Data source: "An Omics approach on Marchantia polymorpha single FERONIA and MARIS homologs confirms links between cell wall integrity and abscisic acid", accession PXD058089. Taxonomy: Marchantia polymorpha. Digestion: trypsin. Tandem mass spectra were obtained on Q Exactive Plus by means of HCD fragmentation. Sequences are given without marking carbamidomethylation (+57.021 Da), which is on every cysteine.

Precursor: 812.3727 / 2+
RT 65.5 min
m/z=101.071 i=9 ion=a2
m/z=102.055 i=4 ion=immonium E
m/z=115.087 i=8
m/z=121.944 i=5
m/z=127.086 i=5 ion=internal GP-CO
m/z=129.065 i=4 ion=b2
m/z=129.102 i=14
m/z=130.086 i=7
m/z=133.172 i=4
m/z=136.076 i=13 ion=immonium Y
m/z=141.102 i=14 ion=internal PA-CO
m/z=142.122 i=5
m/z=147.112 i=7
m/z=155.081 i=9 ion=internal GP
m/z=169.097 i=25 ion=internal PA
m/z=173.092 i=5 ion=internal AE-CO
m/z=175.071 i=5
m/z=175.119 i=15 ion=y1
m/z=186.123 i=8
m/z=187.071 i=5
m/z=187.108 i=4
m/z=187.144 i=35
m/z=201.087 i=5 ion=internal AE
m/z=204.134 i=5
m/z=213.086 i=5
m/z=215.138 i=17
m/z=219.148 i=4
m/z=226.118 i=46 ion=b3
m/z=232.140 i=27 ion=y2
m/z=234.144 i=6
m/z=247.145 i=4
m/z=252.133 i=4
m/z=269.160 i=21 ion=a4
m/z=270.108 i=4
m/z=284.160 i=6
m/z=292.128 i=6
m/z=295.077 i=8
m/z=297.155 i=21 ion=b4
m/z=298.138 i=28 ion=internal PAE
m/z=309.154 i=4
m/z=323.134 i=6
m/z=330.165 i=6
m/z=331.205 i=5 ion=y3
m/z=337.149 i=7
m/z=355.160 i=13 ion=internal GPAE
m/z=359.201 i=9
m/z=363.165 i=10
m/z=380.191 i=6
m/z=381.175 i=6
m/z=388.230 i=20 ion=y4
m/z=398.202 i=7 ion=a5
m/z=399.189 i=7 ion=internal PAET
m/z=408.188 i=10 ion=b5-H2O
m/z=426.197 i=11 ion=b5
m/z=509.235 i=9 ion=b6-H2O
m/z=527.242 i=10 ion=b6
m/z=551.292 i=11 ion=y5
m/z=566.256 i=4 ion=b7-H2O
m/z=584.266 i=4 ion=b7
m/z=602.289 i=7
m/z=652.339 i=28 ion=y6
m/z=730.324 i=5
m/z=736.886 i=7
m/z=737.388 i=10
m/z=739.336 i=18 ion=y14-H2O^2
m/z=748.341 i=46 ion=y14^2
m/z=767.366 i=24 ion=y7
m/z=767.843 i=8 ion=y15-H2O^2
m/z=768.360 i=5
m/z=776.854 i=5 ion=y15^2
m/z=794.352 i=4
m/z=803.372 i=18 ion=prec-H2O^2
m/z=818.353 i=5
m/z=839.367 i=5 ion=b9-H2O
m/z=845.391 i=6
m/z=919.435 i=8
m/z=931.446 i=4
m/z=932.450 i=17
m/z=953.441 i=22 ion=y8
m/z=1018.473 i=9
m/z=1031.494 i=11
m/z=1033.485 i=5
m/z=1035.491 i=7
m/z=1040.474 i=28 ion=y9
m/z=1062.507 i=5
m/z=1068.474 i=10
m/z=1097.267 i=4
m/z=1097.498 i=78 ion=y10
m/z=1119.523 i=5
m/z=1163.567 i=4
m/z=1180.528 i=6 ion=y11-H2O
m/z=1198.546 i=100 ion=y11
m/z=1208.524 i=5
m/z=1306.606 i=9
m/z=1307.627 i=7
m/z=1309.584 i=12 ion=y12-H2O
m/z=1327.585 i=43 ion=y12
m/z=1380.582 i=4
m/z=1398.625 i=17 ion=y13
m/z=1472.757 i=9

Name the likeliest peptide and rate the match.
  AGPAETGSWDTYGVGR (prob. 0.99)

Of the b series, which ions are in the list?
b2, b3, b4, b5, b6 and b7.

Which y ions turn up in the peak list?
y1, y2, y3, y4, y5, y6, y7, y8, y9, y10, y11, y12, y13, y14 and y15.

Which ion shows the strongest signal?
The ion y11 accounts for m/z 1198.546: the last 11 residues (TGSWDTYGVGR), charge 1+.

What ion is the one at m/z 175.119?
Peak m/z 175.119 -> y1: the last residue (R), charge 1+.